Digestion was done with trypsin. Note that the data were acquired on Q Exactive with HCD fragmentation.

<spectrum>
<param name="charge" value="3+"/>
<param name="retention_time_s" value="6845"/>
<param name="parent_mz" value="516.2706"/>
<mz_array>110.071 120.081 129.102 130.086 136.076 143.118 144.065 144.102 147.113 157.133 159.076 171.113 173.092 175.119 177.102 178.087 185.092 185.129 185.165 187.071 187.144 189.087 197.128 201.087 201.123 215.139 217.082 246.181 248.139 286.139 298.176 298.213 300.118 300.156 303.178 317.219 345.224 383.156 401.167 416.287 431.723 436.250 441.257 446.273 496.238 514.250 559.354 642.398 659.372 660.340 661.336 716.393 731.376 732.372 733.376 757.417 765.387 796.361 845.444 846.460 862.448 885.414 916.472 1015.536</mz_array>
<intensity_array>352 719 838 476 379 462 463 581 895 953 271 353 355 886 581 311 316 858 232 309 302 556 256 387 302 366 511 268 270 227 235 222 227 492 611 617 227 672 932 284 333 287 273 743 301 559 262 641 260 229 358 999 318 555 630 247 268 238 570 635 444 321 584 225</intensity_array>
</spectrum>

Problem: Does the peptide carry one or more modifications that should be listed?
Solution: No modifications to list.

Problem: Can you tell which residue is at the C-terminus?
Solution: K, that is, lysine.

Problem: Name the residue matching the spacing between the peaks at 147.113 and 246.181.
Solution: The step is 99.068; valine (V) has residue mass 99.068 and matches it.

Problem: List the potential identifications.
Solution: DTTTIVAEGNEVAVK - confident, 99%

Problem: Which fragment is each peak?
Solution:
147.113 → y_1
246.181 → y_2
317.219 → y_3
416.287 → y_4
659.372 → y_6
716.393 → y_7
845.444 → y_8
916.472 → y_9
1015.536 → y_10
217.082 → b_2
129.102 → y_1-H2O
130.086 → y_1-NH3
300.118 → b_3-H2O
401.167 → b_4-H2O
514.250 → b_5-H2O
189.087 → a_2
300.156 → internal VAE

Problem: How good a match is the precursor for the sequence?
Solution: A theoretical m/z of 516.2701 puts the error at +0.9 ppm.

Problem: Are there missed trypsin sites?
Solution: Missed cleavages: none.

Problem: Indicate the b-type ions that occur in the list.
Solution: b2.